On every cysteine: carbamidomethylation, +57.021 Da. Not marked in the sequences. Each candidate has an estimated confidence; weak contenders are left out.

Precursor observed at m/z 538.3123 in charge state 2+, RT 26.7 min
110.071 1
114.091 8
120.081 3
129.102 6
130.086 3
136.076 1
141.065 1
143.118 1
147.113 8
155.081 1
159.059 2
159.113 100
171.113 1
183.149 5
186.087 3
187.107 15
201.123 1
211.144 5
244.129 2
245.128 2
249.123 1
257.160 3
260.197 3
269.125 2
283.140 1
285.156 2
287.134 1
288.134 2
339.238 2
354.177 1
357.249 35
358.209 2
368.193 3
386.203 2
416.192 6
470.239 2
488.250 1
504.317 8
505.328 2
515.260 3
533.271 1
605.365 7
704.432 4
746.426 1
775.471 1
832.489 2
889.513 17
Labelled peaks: 120.081 (immonium F); 129.102 (y1-H2O); 130.086 (y1-NH3); 143.118 (int(AV-CO)); 147.113 (y1); 159.113 (a2); 171.113 (int(AV)); 183.149 (int(PL-CO)); 186.087 (int(GGA)); 187.107 (b2); 201.123 (int(VT)); 211.144 (int(PL)); 244.129 (b3); 245.128 (int(FP)); 249.123 (int(TF)); 260.197 (y2); 283.140 (b4-H2O); 285.156 (int(VGGA)); 339.238 (y3-H2O); 354.177 (b5-H2O); 357.249 (y3); 358.209 (int(FPL)); 504.317 (y4); 605.365 (y5); 704.432 (y6); 775.471 (y7); 832.489 (y8); 889.513 (y9)
Best match: SVGGAVTFPLK
Match probability: 99%
Mass error: +2.5 ppm
Share of listed intensity explained: 85%
Bond coverage: 9 of 10
Protein: SLAM family member 7 (SLAMF7, Q9NQ25)
Position in protein: 32-42
Species: Homo sapiens

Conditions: Sample organism: Homo sapiens. The study asks why the celiac disease associated HLA-DQ variants DQ2.5, DQ2.2 and DQ7.5 carry different disease risks by comparing the self-peptides they present. HLA-DQ molecules were affinity purified from nine EBV-transformed B-lymphoblastoid cell lines, three per DQ type, and the bound peptides were eluted. Each cell line had two biological experiments, each run in triplicate by LC-MS/MS, for label-free relative quantification and binding motif analysis. Sample conditions: strain: EBV-transformed B-lymphoblastoid cell line; material: cells; medium: RPMI with 10% fetal calf serum; extract: HLA-DQ bound peptides, anti-DQ affinity purification and acid elution; method: nano-LC C18, Q Exactive data-dependent acquisition, positive mode. Fragmentation = HCD.